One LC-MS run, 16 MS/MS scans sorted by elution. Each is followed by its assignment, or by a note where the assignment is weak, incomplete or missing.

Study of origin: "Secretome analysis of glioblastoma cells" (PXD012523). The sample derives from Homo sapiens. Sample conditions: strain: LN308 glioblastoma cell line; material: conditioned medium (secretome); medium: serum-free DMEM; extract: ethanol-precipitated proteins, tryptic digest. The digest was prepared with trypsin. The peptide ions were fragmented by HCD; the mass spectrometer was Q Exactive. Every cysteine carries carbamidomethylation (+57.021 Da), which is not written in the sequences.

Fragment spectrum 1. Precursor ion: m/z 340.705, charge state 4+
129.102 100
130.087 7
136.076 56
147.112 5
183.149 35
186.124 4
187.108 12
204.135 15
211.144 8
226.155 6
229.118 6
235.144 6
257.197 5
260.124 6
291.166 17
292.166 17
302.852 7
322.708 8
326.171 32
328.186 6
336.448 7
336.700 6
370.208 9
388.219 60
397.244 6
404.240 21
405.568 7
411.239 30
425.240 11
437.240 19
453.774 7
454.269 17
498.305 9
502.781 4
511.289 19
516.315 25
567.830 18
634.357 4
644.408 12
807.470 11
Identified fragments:
- y1 +K, 147.112
- y2 +G, 204.135
- y3 +S, 291.166
- y4 +P, 388.219
- y5 +K, 516.315
- y6 +K, 644.408
- y6²⁺, 322.708
- y7 +Y, 807.470
- y7²⁺, 404.240
- y8²⁺ +V, 453.774
- y8³⁺, 302.852
- y9²⁺ +D, 511.289
- y10²⁺ +L, 567.830
- y11³⁺ +P, 411.239
- b2 +KP, 226.155
- b4 +LD, 454.269
- y1-H2O, 129.102
- y1-NH3, 130.087
- y2-H2O, 186.124
- y2-NH3, 187.108
- y4-H2O, 370.208
- y5-H2O, 498.305
- b4-NH3, 437.240
- prec-NH3⁴⁺, 336.448
- internal PL-CO, 183.149
- internal PL, 211.144
- internal LD, 229.118
- internal KK, 257.197
- internal YK, 292.166
- internal PLD, 326.171
- internal LDV, 328.186
- internal PLDV, 425.240
- immonium Y, 136.076
- prec-NH3⁴⁺+i, 336.700
Plausible peptides: {"KPLDVYKKPSGK": "99%"}
Calculated mass: 1358.7922 Da; Order not shown by the fragments: none

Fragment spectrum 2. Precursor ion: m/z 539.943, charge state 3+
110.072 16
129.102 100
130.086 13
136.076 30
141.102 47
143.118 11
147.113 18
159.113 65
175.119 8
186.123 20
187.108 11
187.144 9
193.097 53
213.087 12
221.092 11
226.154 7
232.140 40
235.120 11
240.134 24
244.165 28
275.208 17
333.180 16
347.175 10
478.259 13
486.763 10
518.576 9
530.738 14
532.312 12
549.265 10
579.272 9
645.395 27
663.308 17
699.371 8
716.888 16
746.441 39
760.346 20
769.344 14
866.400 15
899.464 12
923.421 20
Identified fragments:
- y1 +K, 147.113
- y2 +P, 244.165
- y8²⁺, 478.259
- y12²⁺, 699.371
- b2 +GY, 221.092
- b6, 663.308
- y1-H2O, 129.102
- y1-NH3, 130.086
- y2-H2O, 226.154
- a2, 193.097
- immonium Y, 136.076
Plausible peptides: {"GYEKGQPDEELKPK": "90%"}
Calculated mass: 1616.8046 Da; Order not shown by the fragments: G1-Y2, E3-Q6, P7-K12
Likely interfering peptide: SVKEDSNLTLQEKK (3+), giving b2 187.108, y2 275.208, y4 532.312, y5 645.395, y6 746.441, b7 760.346

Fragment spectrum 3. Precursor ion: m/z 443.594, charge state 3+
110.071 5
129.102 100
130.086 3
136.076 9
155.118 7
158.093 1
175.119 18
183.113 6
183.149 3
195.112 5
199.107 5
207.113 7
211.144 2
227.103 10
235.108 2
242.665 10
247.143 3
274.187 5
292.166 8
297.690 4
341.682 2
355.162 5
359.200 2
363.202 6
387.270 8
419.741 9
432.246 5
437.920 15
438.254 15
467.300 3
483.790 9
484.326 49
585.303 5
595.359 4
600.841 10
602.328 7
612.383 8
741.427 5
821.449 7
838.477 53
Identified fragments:
- y1 +R, 175.119
- y2 +V, 274.187
- y3 +L, 387.270
- y4 +P, 484.326
- y4²⁺, 242.665
- y5 +Q, 612.383
- y6 +E, 741.427
- y7 +P, 838.477
- y7²⁺, 419.741
- y8²⁺ +K, 483.790
- y10²⁺ +AY, 600.841
- b3 +KAY, 363.202
- b6²⁺ +KPE, 359.200
- y1-NH3, 158.093
- y4-NH3, 467.300
- y5-NH3, 595.359
- y7-NH3, 821.449
- b2-NH3, 183.113
- prec-NH3³⁺, 437.920
- internal PL-CO, 183.149
- internal PE-CO, 199.107
- internal AY-CO, 207.113
- internal PL, 211.144
- internal PE, 227.103
- internal AY, 235.108
- internal YK, 292.166
- internal PEQ, 355.162
- immonium Y, 136.076
- prec-NH3³⁺+i, 438.254
Plausible peptides: {"KAYKPEQPLVR": "99%"}
Calculated mass: 1327.7612 Da; Order not shown by the fragments: A2-Y3

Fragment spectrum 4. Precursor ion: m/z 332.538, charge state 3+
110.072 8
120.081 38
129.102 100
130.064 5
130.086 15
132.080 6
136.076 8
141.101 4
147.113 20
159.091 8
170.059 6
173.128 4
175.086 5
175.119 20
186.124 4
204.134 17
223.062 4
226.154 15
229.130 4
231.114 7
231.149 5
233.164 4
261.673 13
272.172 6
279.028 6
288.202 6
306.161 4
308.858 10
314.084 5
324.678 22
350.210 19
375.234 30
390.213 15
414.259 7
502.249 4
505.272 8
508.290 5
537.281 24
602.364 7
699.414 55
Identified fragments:
- y1 +R, 175.119
- y2 +L, 288.202
- y3 +S, 375.234
- y6 +GGL, 602.364
- y7 +P, 699.414
- y7²⁺, 350.210
- y8²⁺ +K, 414.259
- y9³⁺ +P, 308.858
- b6, 508.290
- a2, 141.101
Plausible peptides: {"APKPGGLSLR": "99%"}
Calculated mass: 994.5924 Da; Order not shown by the fragments: none

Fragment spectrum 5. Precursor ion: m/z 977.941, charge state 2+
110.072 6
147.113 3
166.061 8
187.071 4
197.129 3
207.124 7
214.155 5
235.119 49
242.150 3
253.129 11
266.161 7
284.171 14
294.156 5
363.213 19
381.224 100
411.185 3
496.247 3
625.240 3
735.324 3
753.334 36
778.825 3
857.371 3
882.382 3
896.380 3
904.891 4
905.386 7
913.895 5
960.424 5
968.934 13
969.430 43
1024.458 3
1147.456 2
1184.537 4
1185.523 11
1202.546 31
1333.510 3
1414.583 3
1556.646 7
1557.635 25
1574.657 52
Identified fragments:
- y1 +K, 147.113
- y2 +H, 284.171
- y3 +P, 381.224
- y4 +D, 496.247
- y6 +PC, 753.334
- y8 +RD, 1024.458
- y11 +CTE, 1414.583
- y14²⁺ +GEL, 857.371
- b2 +QL, 242.150
- b10, 1202.546
- b13 +PCD, 1574.657
- b15²⁺ +PH, 904.891
- y2-H2O, 266.161
- y3-H2O, 363.213
- y6-H2O, 735.324
- b4-NH3, 411.185
- b10-H2O, 1184.537
- b10-NH3, 1185.523
- b13-H2O, 1556.646
- b13-NH3, 1557.635
- b13-H2O²⁺, 778.825
- b15-NH3²⁺, 896.380
- a2, 214.155
- prec-H2O²⁺, 968.934
- prec-NH3²⁺, 969.430
- internal GE, 187.071
- internal PH-CO, 207.124
- internal PH, 235.119
- immonium H, 110.072
- b15²⁺+i, 905.386
Plausible peptides: {"QLGELCTERDPCDPHK": "99%"}
Calculated mass: 1953.8673 Da; Order not shown by the fragments: Q1-L2, G3-L5, C6-E8, R9-D10, P11-C12

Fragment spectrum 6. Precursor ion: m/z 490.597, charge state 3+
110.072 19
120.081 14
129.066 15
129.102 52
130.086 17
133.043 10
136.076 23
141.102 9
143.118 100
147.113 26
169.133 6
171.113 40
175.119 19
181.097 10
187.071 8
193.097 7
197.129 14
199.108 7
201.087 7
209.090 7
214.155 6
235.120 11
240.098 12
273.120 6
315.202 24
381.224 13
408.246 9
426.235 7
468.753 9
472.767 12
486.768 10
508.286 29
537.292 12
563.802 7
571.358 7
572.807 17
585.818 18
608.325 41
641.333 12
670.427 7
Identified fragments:
- y1 +K, 147.113
- y3 +PA, 315.202
- y5 +KQ, 571.358
- y6 +V, 670.427
- y9²⁺ +GNM, 486.768
- y10²⁺ +T, 537.292
- y11²⁺ +P, 585.818
- b2 +GI, 171.113
- y1-H2O, 129.102
- y1-NH3, 130.086
- y4-NH3, 426.235
- y12-H2O²⁺, 641.333
- a2, 143.118
- internal PT-H2O, 181.097
- internal PT, 199.108
- internal TGN, 273.120
Plausible peptides: {"GIEPTGNMVKQPAK": "99%"}
Calculated mass: 1468.7708 Da; Order not shown by the fragments: G1-I2, G6-M8, K10-Q11, P12-A13

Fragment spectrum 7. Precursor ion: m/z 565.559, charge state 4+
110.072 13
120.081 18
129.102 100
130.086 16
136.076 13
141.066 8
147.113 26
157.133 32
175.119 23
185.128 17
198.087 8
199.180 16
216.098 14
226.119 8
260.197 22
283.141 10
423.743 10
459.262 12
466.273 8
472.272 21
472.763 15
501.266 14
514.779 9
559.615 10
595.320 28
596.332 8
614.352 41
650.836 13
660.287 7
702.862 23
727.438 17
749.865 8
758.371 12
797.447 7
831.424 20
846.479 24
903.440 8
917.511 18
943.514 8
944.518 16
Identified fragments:
- y1 +R, 175.119
- y8, 846.479
- y8²⁺, 423.743
- y9 +A, 917.511
- y9²⁺, 459.262
- y12²⁺ +GSQ, 595.320
- y14²⁺ +SQ, 702.862
- b5, 501.266
- b6 +L, 614.352
- b7 +L, 727.438
- y10-NH3²⁺, 514.779
- y13-NH3²⁺, 650.836
Plausible peptides: {"KTAAELLQSQGSQAGGSQTLKR": "90%"}
Calculated mass: 2258.1979 Da; Order not shown by the fragments: K1-E5, S9-Q10, G11-Q13, G15-K21

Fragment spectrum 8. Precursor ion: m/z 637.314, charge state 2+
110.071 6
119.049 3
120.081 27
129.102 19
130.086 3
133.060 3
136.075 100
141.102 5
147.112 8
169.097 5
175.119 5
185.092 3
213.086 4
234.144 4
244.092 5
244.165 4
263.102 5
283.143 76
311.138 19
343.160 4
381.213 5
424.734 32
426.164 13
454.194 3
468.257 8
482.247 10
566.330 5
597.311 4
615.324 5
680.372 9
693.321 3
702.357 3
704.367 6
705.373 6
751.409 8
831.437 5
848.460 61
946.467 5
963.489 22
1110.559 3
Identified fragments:
- y1 +K, 147.112
- y2 +S, 234.144
- y3 +F, 381.213
- y5 +GK, 566.330
- y6 +N, 680.372
- y7 +A, 751.409
- y8 +P, 848.460
- y8²⁺, 424.734
- y9 +D, 963.489
- y9²⁺, 482.247
- y10 +F, 1110.559
- b2 +YF, 311.138
- b3 +D, 426.164
- y1-H2O, 129.102
- y1-NH3, 130.086
- y8-NH3, 831.437
- y9-NH3, 946.467
- a2, 283.143
- internal PA-CO, 141.102
- internal PA, 169.097
- internal DP-CO, 185.092
- internal DP, 213.086
- internal FD, 263.102
- internal PANGK, 468.257
- internal PANGKF, 615.324
- immonium F, 120.081
- immonium Y, 136.075
Plausible peptides: {"YFDPANGKFSK": "99%"}
Calculated mass: 1272.6139 Da; Order not shown by the fragments: G7-K8

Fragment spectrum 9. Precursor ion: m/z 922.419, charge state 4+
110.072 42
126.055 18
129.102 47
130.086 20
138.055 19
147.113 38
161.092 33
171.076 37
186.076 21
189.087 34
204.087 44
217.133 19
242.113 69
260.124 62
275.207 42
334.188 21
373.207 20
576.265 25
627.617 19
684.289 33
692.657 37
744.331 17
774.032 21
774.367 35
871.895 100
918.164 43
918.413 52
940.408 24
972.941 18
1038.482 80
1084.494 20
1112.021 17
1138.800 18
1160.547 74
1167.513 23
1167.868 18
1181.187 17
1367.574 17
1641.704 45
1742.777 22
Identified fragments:
- y1 +K, 147.113
- y2 +K, 275.207
- y12²⁺, 744.331
- y15 +PGT, 1742.777
- y15²⁺, 871.895
- y18²⁺ +PVH, 1038.482
- y18³⁺, 692.657
- y19²⁺ +F, 1112.021
- y20²⁺ +P, 1160.547
- y20³⁺, 774.032
- b2 +TS, 189.087
- b3 +A, 260.124
- b4 +L, 373.207
- b13, 1367.574
- b13²⁺, 684.289
- b18²⁺, 972.941
- y1-H2O, 129.102
- y1-NH3, 130.086
- b2-H2O, 171.076
- b3-H2O, 242.113
- a2, 161.092
- prec-NH3⁴⁺, 918.164
- internal PVH, 334.188
- immonium H, 110.072
- y20³⁺+i, 774.367
- prec-NH3⁴⁺+i, 918.413
Plausible peptides: {"TSALSDKSCESNSPFPVHPGTPECCTHEGLEKK": "90%"}
Calculated mass: 3685.6447 Da; Order not shown by the fragments: T1-S2, S5-S13, P16-H18, P19-T21, P22-E31

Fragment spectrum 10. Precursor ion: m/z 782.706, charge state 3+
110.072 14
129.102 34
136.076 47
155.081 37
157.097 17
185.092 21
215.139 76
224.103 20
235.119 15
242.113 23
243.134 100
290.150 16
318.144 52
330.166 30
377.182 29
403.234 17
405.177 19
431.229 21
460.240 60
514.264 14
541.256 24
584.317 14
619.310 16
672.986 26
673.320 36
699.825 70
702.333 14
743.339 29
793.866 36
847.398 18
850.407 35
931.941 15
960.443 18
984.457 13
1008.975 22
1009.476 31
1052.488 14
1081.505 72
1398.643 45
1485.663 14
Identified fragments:
- y4, 460.240
- y7 +SYH, 847.398
- y8 +H, 984.457
- y9 +P, 1081.505
- y9²⁺, 541.256
- y12 +PGY, 1398.643
- y12²⁺, 699.825
- y13 +S, 1485.663
- y13²⁺, 743.339
- y15²⁺ +LT, 850.407
- y16²⁺ +Y, 931.941
- y17²⁺ +G, 960.443
- y18²⁺ +P, 1008.975
- y18³⁺, 672.986
- y19²⁺ +S, 1052.488
- b2 +IE, 243.134
- b3 +S, 330.166
- y1-H2O, 129.102
- y5-H2O²⁺, 290.150
- a2, 215.139
- internal PG, 155.081
- internal SP-CO, 157.097
- internal SP, 185.092
- internal SPG-H2O, 224.103
- internal PH, 235.119
- internal SPG, 242.113
- internal PGY, 318.144
- internal SPGY, 405.177
- internal PGYL, 431.229
- internal PGYLTS, 619.310
- immonium H, 110.072
- immonium Y, 136.076
- y18³⁺+i, 673.320
- y18²⁺+i, 1009.476
Plausible peptides: {"IESPGYLTSPGYPHSYHPSEK": "99%"}
Calculated mass: 2345.0964 Da; Order not shown by the fragments: I1-E2, L7-T8, P10-Y12, S15-H17, P18-K21

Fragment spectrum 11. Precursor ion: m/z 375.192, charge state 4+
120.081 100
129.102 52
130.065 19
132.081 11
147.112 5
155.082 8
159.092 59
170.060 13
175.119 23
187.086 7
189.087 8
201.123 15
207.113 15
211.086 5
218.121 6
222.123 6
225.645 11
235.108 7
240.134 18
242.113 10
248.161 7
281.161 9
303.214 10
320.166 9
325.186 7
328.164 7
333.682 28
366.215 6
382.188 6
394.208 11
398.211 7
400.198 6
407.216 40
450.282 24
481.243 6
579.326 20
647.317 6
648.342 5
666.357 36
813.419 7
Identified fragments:
- y1 +R, 175.119
- y2 +K, 303.214
- y3 +F, 450.282
- y3²⁺, 225.645
- y4 +E, 579.326
- y5 +S, 666.357
- y5²⁺, 333.682
- y6 +F, 813.419
- y6²⁺, 407.216
- y4-H2O²⁺, 281.161
- y5-H2O, 648.342
- y6-H2O²⁺, 398.211
- b2-H2O, 240.134
- b4-H2O, 394.208
- b5-H2O, 481.243
- internal PG, 155.082
- internal FS-CO, 207.113
- internal FS, 235.108
- internal PGS, 242.113
- immonium F, 120.081
- immonium W, 159.092
Plausible peptides: {"EKPGSWFSEFKR": "99%"}
Calculated mass: 1496.7412 Da; Order not shown by the fragments: E1-W6

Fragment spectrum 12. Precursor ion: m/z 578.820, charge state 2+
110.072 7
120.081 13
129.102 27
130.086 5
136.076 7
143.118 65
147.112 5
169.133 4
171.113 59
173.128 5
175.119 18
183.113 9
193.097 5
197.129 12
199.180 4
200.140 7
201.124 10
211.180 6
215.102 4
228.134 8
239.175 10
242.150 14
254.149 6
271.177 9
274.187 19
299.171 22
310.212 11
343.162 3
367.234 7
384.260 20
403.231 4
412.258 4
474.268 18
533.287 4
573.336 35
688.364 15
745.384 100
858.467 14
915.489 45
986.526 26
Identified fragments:
- y1 +R, 175.119
- y2 +V, 274.187
- y3 +E, 403.231
- y4 +A, 474.268
- y5 +V, 573.336
- y6 +D, 688.364
- y7 +G, 745.384
- y8 +L, 858.467
- y9 +G, 915.489
- y10 +A, 986.526
- b2 +GL, 171.113
- b3 +A, 242.150
- b4 +G, 299.171
- b5 +L, 412.258
- a2, 143.118
- a4, 271.177
- a5, 384.260
- internal DV, 215.102
- internal GLG, 228.134
- internal GLGD, 343.162
Plausible peptides: {"GLAGLGDVAEVR": "99%"}
Calculated mass: 1155.6248 Da; Order not shown by the fragments: G1-L2

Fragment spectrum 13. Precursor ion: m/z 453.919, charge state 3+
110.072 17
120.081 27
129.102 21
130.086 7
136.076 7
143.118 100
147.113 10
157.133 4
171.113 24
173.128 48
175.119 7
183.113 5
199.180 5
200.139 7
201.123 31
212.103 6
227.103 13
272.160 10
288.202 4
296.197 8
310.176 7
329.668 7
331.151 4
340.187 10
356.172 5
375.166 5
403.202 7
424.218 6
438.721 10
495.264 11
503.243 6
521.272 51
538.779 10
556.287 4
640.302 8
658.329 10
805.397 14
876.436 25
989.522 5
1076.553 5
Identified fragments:
- y1 +K, 147.113
- y2 +Y, 310.176
- y3 +N, 424.218
- y4 +P, 521.272
- y5 +H, 658.329
- y5²⁺, 329.668
- y6 +F, 805.397
- y6²⁺, 403.202
- y7 +A, 876.436
- y7²⁺, 438.721
- y8 +L, 989.522
- y8²⁺, 495.264
- y9 +S, 1076.553
- y9²⁺, 538.779
- b2 +GL, 171.113
- y1-H2O, 129.102
- y1-NH3, 130.086
- a2, 143.118
- internal LS-CO, 173.128
- internal LS-H2O, 183.113
- internal LS, 201.123
- internal PN, 212.103
- internal SLA, 272.160
- internal AFH, 356.172
- internal PNY, 375.166
- immonium H, 110.072
- immonium F, 120.081
- immonium Y, 136.076
Plausible peptides: {"GLLSLAFHPNYK": "99%"}
Calculated mass: 1358.7347 Da; Order not shown by the fragments: G1-L2

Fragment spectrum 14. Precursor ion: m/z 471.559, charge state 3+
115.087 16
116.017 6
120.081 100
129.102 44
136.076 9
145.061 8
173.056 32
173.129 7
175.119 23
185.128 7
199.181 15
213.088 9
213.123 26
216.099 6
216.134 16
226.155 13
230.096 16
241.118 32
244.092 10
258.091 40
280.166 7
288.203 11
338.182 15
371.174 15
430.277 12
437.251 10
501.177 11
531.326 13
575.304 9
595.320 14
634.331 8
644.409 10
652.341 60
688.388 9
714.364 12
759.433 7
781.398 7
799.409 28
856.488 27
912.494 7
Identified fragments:
- y1 +R, 175.119
- y2 +Y, 338.182
- y3 +V, 437.251
- y5 +GT, 595.320
- y6 +G, 652.341
- y7 +F, 799.409
- y8 +I, 912.494
- b2 +DG, 173.056
- b3 +A, 244.092
- b5 +PC, 501.177
- y6-H2O, 634.331
- y7-H2O, 781.398
- a2, 145.061
- a3, 216.099
- internal PC-CO, 230.096
- internal PC, 258.091
- internal PCI, 371.174
- immonium F, 120.081
- immonium Y, 136.076
Plausible peptides: {"DGAPCIFGGTVYR": "99%"}
Calculated mass: 1411.6554 Da; Order not shown by the fragments: D1-G2, P4-C5, G9-T10

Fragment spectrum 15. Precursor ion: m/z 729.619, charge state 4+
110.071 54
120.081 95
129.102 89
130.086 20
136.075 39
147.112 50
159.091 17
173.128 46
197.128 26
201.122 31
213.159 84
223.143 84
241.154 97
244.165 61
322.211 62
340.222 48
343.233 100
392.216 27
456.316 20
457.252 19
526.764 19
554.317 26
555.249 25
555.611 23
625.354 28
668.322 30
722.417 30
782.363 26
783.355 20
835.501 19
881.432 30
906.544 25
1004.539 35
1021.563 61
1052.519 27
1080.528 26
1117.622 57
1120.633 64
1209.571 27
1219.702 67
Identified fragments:
- y1 +K, 147.112
- y2 +P, 244.165
- y9, 1052.519
- y9²⁺, 526.764
- y1-H2O, 129.102
- y1-NH3, 130.086
- y3-NH3, 340.222
- y7-NH3, 881.432
- immonium H, 110.071
- immonium F, 120.081
- immonium Y, 136.075
Plausible peptides: {"KIGRDQELYFFHELSPGSCFFLPK": "60%"}

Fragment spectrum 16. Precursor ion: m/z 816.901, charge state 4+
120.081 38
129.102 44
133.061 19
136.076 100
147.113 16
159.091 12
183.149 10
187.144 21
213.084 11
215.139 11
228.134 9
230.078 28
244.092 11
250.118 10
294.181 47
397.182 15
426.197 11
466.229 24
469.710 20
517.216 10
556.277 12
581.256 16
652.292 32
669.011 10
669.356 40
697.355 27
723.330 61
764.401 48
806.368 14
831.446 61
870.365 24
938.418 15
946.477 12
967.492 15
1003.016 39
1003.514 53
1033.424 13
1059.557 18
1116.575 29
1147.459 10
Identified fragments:
- y1 +K, 147.113
- y2 +F, 294.181
- y4 +GD, 466.229
- y5 +D, 581.256
- y6 +A, 652.292
- y7 +A, 723.330
- y8 +M[Oxidation], 870.365
- y9 +Y, 1033.424
- y9²⁺, 517.216
- b16²⁺, 967.492
- b17²⁺ +A, 1003.016
- b17³⁺, 669.011
- b18²⁺ +I, 1059.557
- b19²⁺ +N, 1116.575
- y1-H2O, 129.102
- y8-CH4SO, 806.368
- a2, 183.149
- internal LN, 228.134
- internal ADG, 244.092
- immonium F, 120.081
- immonium Y, 136.076
- b17²⁺+i, 1003.514
Plausible peptides: {"LPDGYEFKFPNRLNLEAINYM[Oxidation]AADGDFK": "90%"}
Calculated mass: 3263.5598 Da; Order not shown by the fragments: L1-E16, G25-D26